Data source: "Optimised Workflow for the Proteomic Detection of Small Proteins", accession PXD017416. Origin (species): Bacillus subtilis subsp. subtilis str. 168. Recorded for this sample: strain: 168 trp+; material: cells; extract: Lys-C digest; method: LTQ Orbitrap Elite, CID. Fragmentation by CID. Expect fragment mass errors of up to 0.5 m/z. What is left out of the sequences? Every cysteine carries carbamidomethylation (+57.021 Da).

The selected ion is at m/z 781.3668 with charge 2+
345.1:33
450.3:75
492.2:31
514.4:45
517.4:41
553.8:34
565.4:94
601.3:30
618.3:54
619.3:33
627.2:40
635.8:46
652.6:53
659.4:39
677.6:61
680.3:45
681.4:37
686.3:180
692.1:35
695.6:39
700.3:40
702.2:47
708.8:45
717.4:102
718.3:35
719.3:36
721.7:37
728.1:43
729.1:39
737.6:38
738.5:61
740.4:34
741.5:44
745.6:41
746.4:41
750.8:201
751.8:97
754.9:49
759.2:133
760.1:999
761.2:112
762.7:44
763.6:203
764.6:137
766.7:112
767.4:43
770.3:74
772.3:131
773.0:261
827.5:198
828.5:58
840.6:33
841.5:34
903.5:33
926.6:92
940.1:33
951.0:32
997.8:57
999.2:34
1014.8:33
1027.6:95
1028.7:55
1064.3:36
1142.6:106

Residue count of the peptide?
12 residues long.

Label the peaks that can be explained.
450.3 y3 | 565.4 y4 | 680.3 y5 | 827.5 y6 | 926.6 y7 | 1027.6 y8 | 1142.6 y9 | 635.8 y10²⁺ | 686.3 y11²⁺ | 618.3 b5-H2O | 717.4 b6-H2O | 772.3 precursor-H2O²⁺ | 828.5 y6 isotope | 1028.7 y8 isotope

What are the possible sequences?
  (carb)-FTQDTVFDDFRK [85%]

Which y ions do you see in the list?
y3, y4, y5, y6, y7, y8, y9, y10 and y11.